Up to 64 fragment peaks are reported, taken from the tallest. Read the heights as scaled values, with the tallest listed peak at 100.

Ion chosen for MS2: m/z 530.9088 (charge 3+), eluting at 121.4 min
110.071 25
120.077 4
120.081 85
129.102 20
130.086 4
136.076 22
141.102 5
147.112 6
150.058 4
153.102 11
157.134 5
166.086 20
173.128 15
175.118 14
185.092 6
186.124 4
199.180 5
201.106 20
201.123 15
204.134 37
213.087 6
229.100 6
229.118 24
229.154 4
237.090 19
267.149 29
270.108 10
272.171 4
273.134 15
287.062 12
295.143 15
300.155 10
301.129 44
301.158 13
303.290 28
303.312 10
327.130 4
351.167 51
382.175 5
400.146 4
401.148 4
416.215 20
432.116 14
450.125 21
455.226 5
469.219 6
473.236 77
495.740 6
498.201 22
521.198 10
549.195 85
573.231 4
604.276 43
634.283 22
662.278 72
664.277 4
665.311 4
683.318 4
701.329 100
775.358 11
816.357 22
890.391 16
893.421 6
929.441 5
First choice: HYC[Methylthio]VILDPMGPDGK
Assignment confidence: confident, 99%
Mods: methylthio (MMTS) blocking on C3 | Formula: C69H107N17O20S3 | Precursor error: +0.3 ppm | Intensity explained: 71% | Cleavages seen: 11 of 13 | Organism: Mus musculus | Precursor neutral mass: 1589.705 Da | Order taken from the database: H1-Y2, P11-D12
Ion assignments:
110.071 25 imm. H
120.077 4 ?
120.081 85 ?
129.102 20 y1-H2O
130.086 4 y1-NH3
136.076 22 imm. Y
141.102 5 ?
147.112 6 y1
150.058 4 ?
153.102 11 ?
157.134 5 ?
166.086 20 ?
173.128 15 ?
175.118 14 ?
185.092 6 DP-CO internal
186.124 4 y2-H2O
199.180 5 ?
201.106 20 PM-CO internal
201.123 15 LD-CO internal
204.134 37 y2
213.087 6 DP internal
229.100 6 PM internal
229.118 24 LD internal
229.154 4 ?
237.090 19 ?
267.149 29 ?
270.108 10 GPD internal
272.171 4 ?
273.134 15 a2
287.062 12 ?
295.143 15 ?
300.155 10 ?
301.129 44 b2
301.158 13 ?
303.290 28 ?
303.312 10 ?
327.130 4 GPDG internal
351.167 51 y7++
382.175 5 ?
400.146 4 ?
401.148 4 DPMG internal
416.215 20 y4
432.116 14 b3-H2O
450.125 21 b3
455.226 5 y5-H2O
469.219 6 ?
473.236 77 y5
495.740 6 ?
498.201 22 PMGPD internal
521.198 10 a4
549.195 85 b4
573.231 4 ?
604.276 43 y6
634.283 22 a5
662.278 72 b5
664.277 4 ?
665.311 4 ?
683.318 4 y7-H2O
701.329 100 y7
775.358 11 b6
816.357 22 y8
890.391 16 b7
893.421 6 ?
929.441 5 y9

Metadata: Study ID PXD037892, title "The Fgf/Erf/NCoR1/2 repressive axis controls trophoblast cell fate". The sample material stems from Mus musculus. Experimental condition: strain: TSGFP trophoblast stem cell line; material: trophoblast stem cells; genotype: Tbl1x-3xFlag overexpression; treatment: PD0325901; dose: 3 µM; extract: anti-FLAG co-immunoprecipitation of nuclear extract, on-bead digest; method: Q Exactive HF. enzyme=trypsin. Peptides were fragmented with HCD.